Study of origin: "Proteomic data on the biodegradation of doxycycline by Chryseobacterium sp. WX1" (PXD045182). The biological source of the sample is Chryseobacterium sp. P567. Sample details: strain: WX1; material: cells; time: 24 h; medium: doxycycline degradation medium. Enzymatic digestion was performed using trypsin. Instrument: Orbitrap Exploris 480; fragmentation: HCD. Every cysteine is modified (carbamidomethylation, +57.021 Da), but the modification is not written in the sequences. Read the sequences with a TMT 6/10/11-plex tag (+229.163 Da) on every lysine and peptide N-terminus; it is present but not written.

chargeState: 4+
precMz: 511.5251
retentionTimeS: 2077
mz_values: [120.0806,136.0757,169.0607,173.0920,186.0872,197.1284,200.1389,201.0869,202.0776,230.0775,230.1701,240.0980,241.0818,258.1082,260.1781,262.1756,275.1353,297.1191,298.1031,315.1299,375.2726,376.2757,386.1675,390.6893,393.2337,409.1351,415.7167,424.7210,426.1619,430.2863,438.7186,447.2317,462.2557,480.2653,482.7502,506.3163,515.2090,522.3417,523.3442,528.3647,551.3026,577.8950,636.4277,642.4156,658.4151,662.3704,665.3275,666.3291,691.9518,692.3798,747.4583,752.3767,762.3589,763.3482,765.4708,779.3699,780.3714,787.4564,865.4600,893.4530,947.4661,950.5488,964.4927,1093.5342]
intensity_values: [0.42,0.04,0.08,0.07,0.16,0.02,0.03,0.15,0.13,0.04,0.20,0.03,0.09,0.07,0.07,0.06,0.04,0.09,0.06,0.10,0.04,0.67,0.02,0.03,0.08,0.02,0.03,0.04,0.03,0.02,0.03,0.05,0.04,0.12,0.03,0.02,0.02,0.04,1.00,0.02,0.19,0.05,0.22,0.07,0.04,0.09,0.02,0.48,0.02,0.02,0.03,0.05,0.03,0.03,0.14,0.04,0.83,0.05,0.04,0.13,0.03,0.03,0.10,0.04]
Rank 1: YSADNIAEGQELFK
Posterior probability: 99%
Alternatives: n/a
Calculated mass: 2042.0726 Da | Mass error: -0.6 ppm | Share of listed intensity explained: 81% | Residues whose order the peaks leave open: G9-Q10
Fragment annotation:
Imm-F 120.0806
Imm-Y 136.0757
int. AE-CO 173.0920
int. GQ 186.0872
int. AE 201.0869
int. DN 230.0775
tag ion 230.1701
int. QE-H2O 240.0980
int. QE 258.1082
y2++ 262.1756
int. EGQ-H2O 297.1191
int. EGQ 315.1299
y1+ 376.2757
int. AEGQ 386.1675
b1+ 393.2337
b2-H2O+ 462.2557
b2+ 480.2653
y2-NH3+ 506.3163
y2+ 523.3442
b3+ 551.3026
y3+ 636.4277
b4+ 666.3291
y4-H2O+ 747.4583
a5+ 752.3767
b5-H2O+ 762.3589
b5-NH3+ 763.3482
y4+ 765.4708
b5+ 780.3714
a6+ 865.4600
b6+ 893.4530
b7-NH3+ 947.4661
y6+ 950.5488
b7+ 964.4927
b8+ 1093.5342